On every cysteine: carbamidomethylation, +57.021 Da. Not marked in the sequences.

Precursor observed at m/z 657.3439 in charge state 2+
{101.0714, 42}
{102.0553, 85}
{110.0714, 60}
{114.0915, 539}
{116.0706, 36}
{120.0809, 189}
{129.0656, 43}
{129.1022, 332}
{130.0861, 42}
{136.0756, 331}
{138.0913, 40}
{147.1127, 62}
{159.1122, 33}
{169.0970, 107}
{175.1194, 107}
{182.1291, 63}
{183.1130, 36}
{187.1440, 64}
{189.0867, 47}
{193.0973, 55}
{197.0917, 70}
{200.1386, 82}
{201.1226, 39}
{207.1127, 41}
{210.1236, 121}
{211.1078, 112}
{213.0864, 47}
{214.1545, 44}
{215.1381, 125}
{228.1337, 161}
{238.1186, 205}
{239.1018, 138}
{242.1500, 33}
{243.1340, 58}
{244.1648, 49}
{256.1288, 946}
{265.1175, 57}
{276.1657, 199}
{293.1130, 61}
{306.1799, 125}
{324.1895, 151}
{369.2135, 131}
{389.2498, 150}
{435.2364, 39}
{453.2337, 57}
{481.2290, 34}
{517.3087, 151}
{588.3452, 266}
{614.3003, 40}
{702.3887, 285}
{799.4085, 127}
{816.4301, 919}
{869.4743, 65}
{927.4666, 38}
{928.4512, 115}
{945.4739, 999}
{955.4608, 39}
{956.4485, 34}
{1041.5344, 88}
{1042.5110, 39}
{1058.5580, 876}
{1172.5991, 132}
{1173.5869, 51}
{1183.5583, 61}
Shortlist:
* (+42.01)-VNLENNAQITR (favoured)
Observed mass: 1312.673 Da
Matched peaks:
{101.0714, 42} <Q immonium>
{102.0553, 85} <E immonium>
{110.0714, 60} <unknown>
{114.0915, 539} <a_1>
{116.0706, 36} <unknown>
{120.0809, 189} <unknown>
{129.0656, 43} <unknown>
{129.1022, 332} <unknown>
{130.0861, 42} <unknown>
{136.0756, 331} <unknown>
{138.0913, 40} <unknown>
{147.1127, 62} <unknown>
{159.1122, 33} <unknown>
{169.0970, 107} <unknown>
{175.1194, 107} <y_1>
{182.1291, 63} <unknown>
{183.1130, 36} <unknown>
{187.1440, 64} <int IT-CO>
{189.0867, 47} <unknown>
{193.0973, 55} <unknown>
{197.0917, 70} <unknown>
{200.1386, 82} <unknown>
{201.1226, 39} <unknown>
{207.1127, 41} <unknown>
{210.1236, 121} <unknown>
{211.1078, 112} <unknown>
{213.0864, 47} <unknown>
{214.1545, 44} <int QI-CO>
{215.1381, 125} <int IT>
{228.1337, 161} <a_2>
{238.1186, 205} <b_2-H2O>
{239.1018, 138} <b_2-NH3>
{242.1500, 33} <int QI>
{243.1340, 58} <int LE>
{244.1648, 49} <unknown>
{256.1288, 946} <b_2>
{265.1175, 57} <unknown>
{276.1657, 199} <y_2>
{293.1130, 61} <unknown>
{306.1799, 125} <unknown>
{324.1895, 151} <unknown>
{369.2135, 131} <b_3>
{389.2498, 150} <y_3>
{435.2364, 39} <unknown>
{453.2337, 57} <unknown>
{481.2290, 34} <b_4-NH3>
{517.3087, 151} <y_4>
{588.3452, 266} <y_5>
{614.3003, 40} <unknown>
{702.3887, 285} <y_6>
{799.4085, 127} <y_7-NH3>
{816.4301, 919} <y_7>
{869.4743, 65} <unknown>
{927.4666, 38} <y_8-H2O>
{928.4512, 115} <y_8-NH3>
{945.4739, 999} <y_8>
{955.4608, 39} <unknown>
{956.4485, 34} <unknown>
{1041.5344, 88} <y_9-NH3>
{1042.5110, 39} <unknown>
{1058.5580, 876} <y_9>
{1172.5991, 132} <y_10>
{1173.5869, 51} <unknown>
{1183.5583, 61} <unknown>

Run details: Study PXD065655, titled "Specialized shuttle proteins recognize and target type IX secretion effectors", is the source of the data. The sample analysed here came from Flavobacterium johnsoniae. Sample details: strain: CJ1827 (streptomycin-resistant derivative of ATCC 17061); material: cell lysate; medium: Casitone Yeast Extract (CYE); extract: anti-GFP co-immunoprecipitation after DSSO cross-linking. Digestion protease: trypsin. Acquired on Q Exactive Plus. Charge deconvolution was applied to those fragments whose charge was readable.